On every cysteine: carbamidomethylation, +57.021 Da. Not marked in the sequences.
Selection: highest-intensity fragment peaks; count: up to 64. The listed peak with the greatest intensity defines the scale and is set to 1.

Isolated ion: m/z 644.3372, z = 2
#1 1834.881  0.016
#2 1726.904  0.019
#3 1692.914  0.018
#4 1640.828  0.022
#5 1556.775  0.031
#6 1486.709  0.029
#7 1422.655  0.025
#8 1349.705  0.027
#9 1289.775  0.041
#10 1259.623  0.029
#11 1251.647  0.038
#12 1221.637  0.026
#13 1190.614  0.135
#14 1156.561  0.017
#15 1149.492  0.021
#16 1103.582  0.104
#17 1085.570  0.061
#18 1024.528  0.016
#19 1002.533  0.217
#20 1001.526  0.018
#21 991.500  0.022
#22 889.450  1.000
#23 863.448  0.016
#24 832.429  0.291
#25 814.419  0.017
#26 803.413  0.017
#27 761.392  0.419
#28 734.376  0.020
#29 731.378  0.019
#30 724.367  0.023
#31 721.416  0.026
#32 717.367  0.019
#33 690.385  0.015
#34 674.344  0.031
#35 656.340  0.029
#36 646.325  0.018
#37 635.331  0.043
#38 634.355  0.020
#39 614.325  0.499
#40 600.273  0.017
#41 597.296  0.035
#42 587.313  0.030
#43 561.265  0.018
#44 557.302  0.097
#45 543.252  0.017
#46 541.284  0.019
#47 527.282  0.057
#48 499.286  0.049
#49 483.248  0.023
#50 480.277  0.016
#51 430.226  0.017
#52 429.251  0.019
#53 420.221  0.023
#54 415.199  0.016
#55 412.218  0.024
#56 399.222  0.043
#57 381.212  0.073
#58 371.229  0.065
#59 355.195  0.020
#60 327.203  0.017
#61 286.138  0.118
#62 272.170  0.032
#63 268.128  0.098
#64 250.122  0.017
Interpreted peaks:
  272.170 y2 +PR
  557.302 y5 +PTS
  614.325 y6 +G
  761.392 y7 +F
  832.429 y8 +A
  889.450 y9 +G
  1002.533 y10 +I
  1103.582 y11 +T
  1190.614 y12 +S
  286.138 b3 +PST
  399.222 b4 +I
  527.282 b6 +GA
  674.344 b7 +F
  597.296 y6-NH3
  814.419 y8-H2O
  1085.570 y11-H2O
  268.128 b3-H2O
  381.212 b4-H2O
  656.340 b7-H2O
  371.229 a4
  499.286 a6
  635.331 prec-H2O^2
Hits:
* PSTIGAFGPTSPR (high)
Elemental formula: C57H90N16O18; Intensity explained: 80%; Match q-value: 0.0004; From protein: L-threonine 3-dehydrogenase, mitochondrial (Tdh, Q8K3F7); Residues: 168-180; Protein's organism: Mus musculus; Cleavage: one end was not made by the enzyme; Order not shown by the fragments: P9-S11, P12-R13

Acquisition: Species sampled: Mus musculus. Experimental condition: treatment: proximity-dependent biotinylation of Lima1 interactors; extract: anti-biotin antibody enrichment of biotinylated peptides. Proteolysis was carried out with trypsin. Analysis was carried out on timsTOF Pro. Fragment peaks have been charge-reduced to 1+ wherever their charge could be determined.